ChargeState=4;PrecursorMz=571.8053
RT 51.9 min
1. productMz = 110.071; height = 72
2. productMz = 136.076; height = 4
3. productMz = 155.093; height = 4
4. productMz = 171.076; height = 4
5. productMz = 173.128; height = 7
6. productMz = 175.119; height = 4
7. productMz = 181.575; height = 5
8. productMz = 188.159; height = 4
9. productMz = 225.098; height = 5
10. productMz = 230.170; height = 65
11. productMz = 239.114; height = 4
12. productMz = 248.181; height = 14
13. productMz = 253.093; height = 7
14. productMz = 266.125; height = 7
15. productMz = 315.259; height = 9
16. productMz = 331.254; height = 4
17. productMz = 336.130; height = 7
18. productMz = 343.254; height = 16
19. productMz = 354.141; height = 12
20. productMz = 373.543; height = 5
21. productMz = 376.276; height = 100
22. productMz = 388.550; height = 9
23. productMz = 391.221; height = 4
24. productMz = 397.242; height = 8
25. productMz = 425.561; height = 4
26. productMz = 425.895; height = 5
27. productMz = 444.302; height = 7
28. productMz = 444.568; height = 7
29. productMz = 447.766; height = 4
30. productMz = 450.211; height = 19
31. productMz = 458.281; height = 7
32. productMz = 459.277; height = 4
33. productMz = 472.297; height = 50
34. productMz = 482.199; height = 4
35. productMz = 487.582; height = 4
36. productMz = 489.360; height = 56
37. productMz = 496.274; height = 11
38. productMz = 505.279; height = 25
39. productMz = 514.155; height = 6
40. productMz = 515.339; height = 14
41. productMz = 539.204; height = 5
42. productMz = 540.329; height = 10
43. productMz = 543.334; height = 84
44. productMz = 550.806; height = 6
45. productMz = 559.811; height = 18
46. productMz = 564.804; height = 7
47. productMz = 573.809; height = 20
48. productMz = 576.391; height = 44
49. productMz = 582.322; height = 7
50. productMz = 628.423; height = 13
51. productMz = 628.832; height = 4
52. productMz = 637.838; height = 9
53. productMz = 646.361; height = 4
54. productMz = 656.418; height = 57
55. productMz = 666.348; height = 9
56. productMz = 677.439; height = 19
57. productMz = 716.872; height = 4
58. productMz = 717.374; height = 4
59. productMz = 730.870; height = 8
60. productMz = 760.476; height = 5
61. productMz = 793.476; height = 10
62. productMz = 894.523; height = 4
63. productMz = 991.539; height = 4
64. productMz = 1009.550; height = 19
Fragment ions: 110.07 [imm H], 225.10 [int. DH-CO], 230.17 [intact tag], 239.11 [int. HT], 253.09 [int. DH], 266.13 [int. HQ], 315.26 [a1], 336.13 [int. HTD-H2O], 343.25 [b1], 354.14 [int. HTD], 376.28 [y1], 397.24 [b5++], 425.56 [b9+++], 425.90 [b9+++ iso1], 444.30 [a2], 444.57 [b10+++], 447.77 [b6++], 472.30 [b2], 482.20 [int. TDHQ], 487.58 [b11+++], 489.36 [y2], 496.27 [b7-H2O++], 505.28 [b7++], 515.34 [a3], 543.33 [b3], 564.80 [b8-H2O++], 573.81 [b8++], 576.39 [y3], 628.42 [a4], 628.83 [b9-H2O++], 637.84 [b9++], 656.42 [b4], 666.35 [b10++], 677.44 [y4], 730.87 [b11++], 760.48 [y5-CH4SO], 793.48 [b5], 894.52 [b6], 991.54 [b7-H2O], 1009.55 [b7]
Candidates: {"(+229.16)-LEAIHTDHQGEM(+15.99)TSLK(+229.16)": "99%"}
PTMs: a TMT 6/10/11-plex tag on the N-terminus, oxidation on M12 and a TMT 6/10/11-plex tag on K16; Chemical formula: C92[13C]8H164N24[15N]2O32S; Calculated mass: 2283.1935 Da; Precursor error: -0.6 ppm; Intensity explained: 83%; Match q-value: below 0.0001; Protein match: CAP-Gly domain-containing linker protein 1 (Clip1, Q922J3); Protein positions: 512-527; Taxon: Mus musculus

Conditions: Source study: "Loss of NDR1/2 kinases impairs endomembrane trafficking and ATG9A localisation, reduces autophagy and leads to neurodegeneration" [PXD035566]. Derived from Mus musculus. Sample conditions: strain: C57BL/6J background; material: hippocampus; time: postnatal day 20; extract: total proteome (phospho-enrichment flow-through), high-pH reversed-phase fraction; tmt mix: 5 control and 5 Ndr1/2 double knockout hippocampi; fraction: high-pH fraction 4. Proteolysis: trypsin. The fragmentation method was HCD, and the measurements were made on Orbitrap Eclipse.